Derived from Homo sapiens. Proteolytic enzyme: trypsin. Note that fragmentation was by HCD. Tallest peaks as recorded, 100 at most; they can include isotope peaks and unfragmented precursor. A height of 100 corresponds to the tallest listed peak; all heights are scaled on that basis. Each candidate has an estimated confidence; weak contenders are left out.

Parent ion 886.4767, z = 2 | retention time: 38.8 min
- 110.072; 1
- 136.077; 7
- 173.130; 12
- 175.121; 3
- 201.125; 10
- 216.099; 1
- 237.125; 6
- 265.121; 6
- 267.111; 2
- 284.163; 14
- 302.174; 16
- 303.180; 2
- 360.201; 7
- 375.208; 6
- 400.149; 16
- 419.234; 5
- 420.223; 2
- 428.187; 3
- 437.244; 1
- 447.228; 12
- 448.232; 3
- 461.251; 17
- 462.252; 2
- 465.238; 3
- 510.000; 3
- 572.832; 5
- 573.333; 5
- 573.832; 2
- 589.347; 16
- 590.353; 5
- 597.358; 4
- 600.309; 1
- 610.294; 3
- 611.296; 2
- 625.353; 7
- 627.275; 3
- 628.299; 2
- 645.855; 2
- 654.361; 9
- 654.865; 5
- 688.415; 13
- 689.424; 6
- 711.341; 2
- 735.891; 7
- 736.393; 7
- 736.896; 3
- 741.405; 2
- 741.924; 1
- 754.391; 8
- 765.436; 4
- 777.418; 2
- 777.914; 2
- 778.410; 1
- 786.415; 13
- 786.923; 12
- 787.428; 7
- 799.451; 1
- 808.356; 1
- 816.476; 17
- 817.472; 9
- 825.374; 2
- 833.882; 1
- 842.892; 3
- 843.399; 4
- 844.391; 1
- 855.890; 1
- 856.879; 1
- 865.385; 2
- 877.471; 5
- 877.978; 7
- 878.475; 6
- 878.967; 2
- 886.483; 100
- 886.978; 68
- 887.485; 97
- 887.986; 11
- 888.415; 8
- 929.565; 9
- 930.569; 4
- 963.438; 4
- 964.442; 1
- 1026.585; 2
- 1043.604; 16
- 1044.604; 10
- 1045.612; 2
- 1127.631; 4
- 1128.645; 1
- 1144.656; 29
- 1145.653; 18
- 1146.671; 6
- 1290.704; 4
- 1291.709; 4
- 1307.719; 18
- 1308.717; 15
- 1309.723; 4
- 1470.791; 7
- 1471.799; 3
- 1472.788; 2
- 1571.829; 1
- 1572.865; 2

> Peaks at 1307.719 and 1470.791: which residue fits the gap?
Here the gap is 163.072, a match for tyrosine (Y) with its residue mass of 163.063.

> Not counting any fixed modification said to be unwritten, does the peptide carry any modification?
No, there is none to report.

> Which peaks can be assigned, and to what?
[(136.077, "immonium Y"), (173.130, "a_2"), (175.121, "y_1"), (201.125, "b_2"), (216.099, "internal-TN"), (237.125, "internal-TY-28"), (265.121, "internal-TY"), (284.163, "b_3-18"), (302.174, "b_3"), (303.180, "b_3 13C"), (360.201, "y_3"), (428.187, "internal-TYY"), (437.244, "a_4"), (447.228, "b_4-18"), (448.232, "b_4-18 13C"), (461.251, "y_4"), (462.252, "y_4 13C"), (465.238, "b_4"), (572.832, "y_10^2"), (573.333, "y_10^2 13C"), (573.832, "y_10^2 13C2"), (589.347, "y_5"), (590.353, "y_5 13C"), (600.309, "a_5"), (610.294, "b_5-18"), (611.296, "b_5-18 13C"), (628.299, "b_5"), (645.855, "y_11-17^2"), (654.361, "y_11^2"), (654.865, "y_11^2 13C"), (688.415, "y_6"), (689.424, "y_6 13C"), (711.341, "b_6-18"), (735.891, "y_12^2"), (736.393, "y_12^2 13C"), (736.896, "y_12^2 13C2"), (777.418, "y_13-18^2"), (777.914, "y_13-18^2 13C"), (778.410, "y_13-18^2 13C2"), (786.415, "y_13^2"), (786.923, "y_13^2 13C"), (787.428, "y_13^2 13C2"), (799.451, "y_7-17"), (816.476, "y_7"), (817.472, "y_7 13C"), (877.471, "parent-18^2"), (877.978, "parent-18^2 13C"), (878.475, "parent-18^2 13C2"), (886.483, "parent^2"), (886.978, "parent^2 13C"), (887.485, "parent^2 13C2"), (887.986, "parent^2 13C3"), (929.565, "y_8"), (930.569, "y_8 13C"), (1026.585, "y_9-17"), (1043.604, "y_9"), (1044.604, "y_9 13C"), (1045.612, "y_9 13C2"), (1127.631, "y_10-17"), (1144.656, "y_10"), (1145.653, "y_10 13C"), (1290.704, "y_11-17"), (1291.709, "y_11-17 13C"), (1307.719, "y_11"), (1308.717, "y_11 13C"), (1309.723, "y_11 13C2"), (1470.791, "y_12"), (1471.799, "y_12 13C"), (1571.829, "y_13")]

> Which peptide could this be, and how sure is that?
{"SLTYYTNLQVKTGQR": "99%"}

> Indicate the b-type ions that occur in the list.
b2, b3, b4 and b5.

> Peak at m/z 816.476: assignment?
At m/z 816.476: y_7, corresponding to the last 7 residues (QVKTGQR), charge 1+.

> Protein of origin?
Mechanosensitive cation channel TMEM63A (TMEM63A, O94886), residues 282 to 296.

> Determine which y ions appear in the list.
y1, y3, y4, y5, y6, y7, y8, y9, y10, y11, y12 and y13.